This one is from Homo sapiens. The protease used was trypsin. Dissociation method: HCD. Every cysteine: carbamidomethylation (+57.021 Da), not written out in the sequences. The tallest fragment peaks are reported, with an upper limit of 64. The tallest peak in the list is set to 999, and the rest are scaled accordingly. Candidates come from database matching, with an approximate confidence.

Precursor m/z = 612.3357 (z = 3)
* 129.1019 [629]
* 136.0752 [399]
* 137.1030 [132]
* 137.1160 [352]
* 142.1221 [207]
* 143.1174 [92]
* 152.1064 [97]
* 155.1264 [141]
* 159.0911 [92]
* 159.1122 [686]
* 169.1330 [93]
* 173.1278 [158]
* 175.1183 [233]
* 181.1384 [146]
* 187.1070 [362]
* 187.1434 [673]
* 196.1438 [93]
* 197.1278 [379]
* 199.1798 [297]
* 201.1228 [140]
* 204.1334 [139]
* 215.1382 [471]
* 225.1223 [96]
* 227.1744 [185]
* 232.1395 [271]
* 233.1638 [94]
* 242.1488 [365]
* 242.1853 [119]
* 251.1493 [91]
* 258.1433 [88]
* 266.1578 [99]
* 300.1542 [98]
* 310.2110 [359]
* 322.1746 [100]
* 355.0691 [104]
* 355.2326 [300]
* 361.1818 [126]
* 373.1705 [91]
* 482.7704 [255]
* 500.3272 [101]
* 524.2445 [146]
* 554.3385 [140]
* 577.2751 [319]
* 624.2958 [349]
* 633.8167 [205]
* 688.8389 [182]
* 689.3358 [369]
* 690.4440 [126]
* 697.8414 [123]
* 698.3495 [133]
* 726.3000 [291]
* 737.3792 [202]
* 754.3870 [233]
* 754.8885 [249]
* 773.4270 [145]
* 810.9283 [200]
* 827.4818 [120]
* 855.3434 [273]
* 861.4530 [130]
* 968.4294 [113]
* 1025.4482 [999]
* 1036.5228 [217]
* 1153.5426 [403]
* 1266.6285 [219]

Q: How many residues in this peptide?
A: Peptide length = 16 residues.

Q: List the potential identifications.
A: LTLLQLKGLEDSYEGR
Chance of being right: 0.99

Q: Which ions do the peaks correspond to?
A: 136.08: imm Y; 175.12: y1; 187.14: a2; 197.13: b2-H2O; 199.18: int. LL-CO; 215.14: b2; 227.17: int. LL; 232.14: y2; 242.15: int. LQ; 242.19: int. LK; 300.15: int. GLE; 310.21: b3-H2O; 355.23: int. LLQ; 361.18: y3; 524.24: y4; 577.28: y10^2+; 633.82: y11^2+; 688.84: y12-H2O^2+; 689.34: y12-NH3^2+; 697.84: y12^2+; 698.35: y12^2+ isotope; 726.30: y6; 754.39: y13^2+; 754.89: y13^2+ isotope; 810.93: y14^2+; 855.34: y7; 861.45: y15^2+; 968.43: y8; 1025.45: y9; 1153.54: y10; 1266.63: y11

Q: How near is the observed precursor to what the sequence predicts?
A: The calculated value is m/z 612.3352, and the resulting error is +0.9 ppm.